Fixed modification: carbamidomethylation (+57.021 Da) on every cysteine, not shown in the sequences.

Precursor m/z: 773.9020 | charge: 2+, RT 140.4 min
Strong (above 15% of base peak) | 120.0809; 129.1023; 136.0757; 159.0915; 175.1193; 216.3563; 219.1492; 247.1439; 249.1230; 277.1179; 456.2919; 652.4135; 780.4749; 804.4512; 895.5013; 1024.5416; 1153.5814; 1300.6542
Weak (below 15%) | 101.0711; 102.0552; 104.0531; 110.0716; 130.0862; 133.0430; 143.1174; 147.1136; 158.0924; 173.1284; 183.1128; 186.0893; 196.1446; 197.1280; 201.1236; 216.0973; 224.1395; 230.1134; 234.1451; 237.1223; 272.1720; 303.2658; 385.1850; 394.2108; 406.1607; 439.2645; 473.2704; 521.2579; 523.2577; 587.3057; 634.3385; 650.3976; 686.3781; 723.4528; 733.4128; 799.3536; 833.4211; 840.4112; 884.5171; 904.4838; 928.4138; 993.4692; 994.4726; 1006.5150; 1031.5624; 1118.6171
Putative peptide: FVFEEDGAPVPALR
Estimated confidence: very strong, 99%
PTMs: none; Calculated monoisotopic mass: 1545.7827 Da; Precursor error: +4.3 ppm; Bonds covered: 9 of 13; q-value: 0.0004; Specificity: one end was not made by the enzyme
Explained peaks: y1 = 175.1193, y4 = 456.2919, y6 = 652.4135, y7 = 723.4528, y8 = 780.4749, y9 = 895.5013, y10 = 1024.5416, y11 = 1153.5814, y12 = 1300.6542, b2 = 247.1439, b3 = 394.2108, b4 = 523.2577, y1-NH3 = 158.0924, y4-NH3 = 439.2645, a2 = 219.1492, internal-PV = 197.1280, internal-FE-CO = 249.1230, internal-FE = 277.1179, internal-FEE = 406.1607, immonium E = 102.0552, immonium F = 120.0809

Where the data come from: The sample originates from Homo sapiens. Sample details: material: brain tissue; clinical group: idiopathic Parkinson's disease. The peptides result from digestion with trypsin. Instrument = Q Exactive HF; fragmentation = HCD.